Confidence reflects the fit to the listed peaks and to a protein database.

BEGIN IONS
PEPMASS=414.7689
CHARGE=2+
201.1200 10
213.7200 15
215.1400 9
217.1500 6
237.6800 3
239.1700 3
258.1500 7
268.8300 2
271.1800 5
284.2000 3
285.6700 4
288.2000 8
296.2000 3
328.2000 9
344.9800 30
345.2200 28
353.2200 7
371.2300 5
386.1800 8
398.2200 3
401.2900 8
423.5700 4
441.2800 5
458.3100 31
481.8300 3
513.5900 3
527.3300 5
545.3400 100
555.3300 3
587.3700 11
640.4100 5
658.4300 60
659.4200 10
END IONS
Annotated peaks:
m/z 288.2000: y2+
m/z 345.2200: y3+
m/z 458.3100: y4+
m/z 545.3400: y5+
m/z 658.4300: y6+
m/z 284.2000: b3+
m/z 371.2300: b4+
m/z 271.1800: y2-NH3+
m/z 328.2000: y3-NH3+
m/z 441.2800: y4-NH3+
m/z 527.3300: y5-H2O+
m/z 640.4100: y6-H2O+
m/z 353.2200: b4-H2O+
Peptide call: GLLSIGLR - 0.99
Calculated monoisotopic mass: 827.5229 Da
Bonds covered: 5 of 7
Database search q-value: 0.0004
Precursor neutral mass: 827.523 Da

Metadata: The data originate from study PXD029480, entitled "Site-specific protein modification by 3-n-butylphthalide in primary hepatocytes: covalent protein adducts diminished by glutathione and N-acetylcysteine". The specimen is from Rattus norvegicus. Digestion: trypsin. The peptides were measured on Q Exactive HF-X.